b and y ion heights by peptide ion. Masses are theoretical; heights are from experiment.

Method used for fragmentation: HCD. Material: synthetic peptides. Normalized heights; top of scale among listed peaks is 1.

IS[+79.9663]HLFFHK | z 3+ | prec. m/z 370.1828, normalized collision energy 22
147.11[0.57] <y1>
209.58[0.06] <b3++>
216.12[0.04] <y3++>
284.17[0.33] <y2>
289.66[0.12] <y4++>
346.20[0.20] <y5++>
414.73[0.23] <y6++>
418.15[0.19] <b3>
431.24[0.64] <y3>
498.23[1.00] <y7++>
531.23[0.06] <b4>
578.31[0.87] <y4>
691.39[0.63] <y5>

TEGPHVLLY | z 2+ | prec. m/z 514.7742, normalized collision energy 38
182.08[1.00] <y1>
231.10[0.24] <b2>
261.62[0.12] <b5++>
288.12[0.05] <b3>
295.17[0.17] <y2>
311.15[0.16] <b6++>
522.23[0.54] <b5>
621.30[0.84] <b6>
734.38[0.66] <b7>
798.45[0.03] <y7>
847.47[0.10] <b8>

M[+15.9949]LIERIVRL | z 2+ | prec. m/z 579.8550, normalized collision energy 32
132.10[0.12] <y1>
261.13[0.45] <b2>
288.20[0.25] <y2>
328.73[1.00] <y5++>
374.21[0.48] <b3>
387.27[0.30] <y3>
393.25[0.18] <y6++>
449.80[0.14] <y7++>
500.36[0.43] <y4>
506.34[0.43] <y8++>
514.31[0.88] <b8++>
772.44[0.12] <b6>
871.51[0.27] <b7>

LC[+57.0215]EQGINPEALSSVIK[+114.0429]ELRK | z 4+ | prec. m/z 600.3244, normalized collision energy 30
147.11[0.02] <y1>
274.12[0.09] <b2>
303.21[0.02] <y2>
403.16[0.04] <b3>
416.30[0.02] <y3>
450.78[0.02] <y6++>
500.32[0.01] <y7++>
528.64[0.74] <y13+++>
531.22[0.05] <b4>
543.84[0.05] <y8++>
545.34[0.04] <y4>
566.66[0.06] <y14+++>
587.35[0.15] <y9++>
588.24[0.33] <b5>
643.89[0.17] <y10++>
679.41[0.45] <y11++>
701.33[0.14] <b6>
743.93[0.19] <y12++>
787.48[0.09] <y5>
792.46[1.00] <y13++>
815.37[0.09] <b7>
849.48[0.22] <y14++>
900.56[0.07] <y6>
934.53[0.02] <y16++>
999.63[0.01] <y7>
1086.66[0.03] <y8>
1173.69[0.05] <y9>

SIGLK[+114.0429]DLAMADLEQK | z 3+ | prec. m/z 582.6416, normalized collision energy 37
147.11[0.28] <y1>
201.12[0.67] <b2>
258.14[0.75] <b3>
275.17[0.51] <y2>
371.23[0.05] <b4>
404.21[0.27] <y3>
517.30[0.51] <y4>
613.37[0.14] <b5>
615.31[0.05] <b11++>
632.33[0.60] <y5>
688.35[0.06] <y11++>
703.36[1.00] <y6>
728.39[0.08] <b6>
834.40[0.68] <y7>
841.48[0.04] <b7>
905.44[0.48] <y8>
912.51[0.16] <b8>
1018.52[0.20] <y9>
1133.55[0.29] <y10>
1375.69[0.03] <y11>

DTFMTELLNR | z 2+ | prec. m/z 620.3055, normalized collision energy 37
175.12[0.19] <y1>
217.08[0.21] <b2>
289.16[0.14] <y2>
364.15[0.07] <b3>
402.25[0.17] <y3>
515.33[0.36] <y4>
644.37[0.31] <y5>
745.42[1.00] <y6>
876.46[0.62] <y7>
1023.53[0.24] <y8>

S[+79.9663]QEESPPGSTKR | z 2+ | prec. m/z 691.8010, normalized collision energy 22
175.12[0.12] <y1>
296.06[0.10] <b2>
303.21[0.03] <y2>
425.11[0.16] <b3>
479.75[0.03] <y9++>
491.29[0.03] <y4>
544.27[0.31] <y10++>
548.32[0.04] <y5>
554.15[0.17] <b4>
608.30[0.59] <y11++>
641.18[0.29] <b5>
645.37[0.12] <y6>
742.42[1.00] <y7>
829.45[0.56] <y8>
958.50[0.24] <y9>
1087.54[0.06] <y10>
1208.48[0.05] <b11>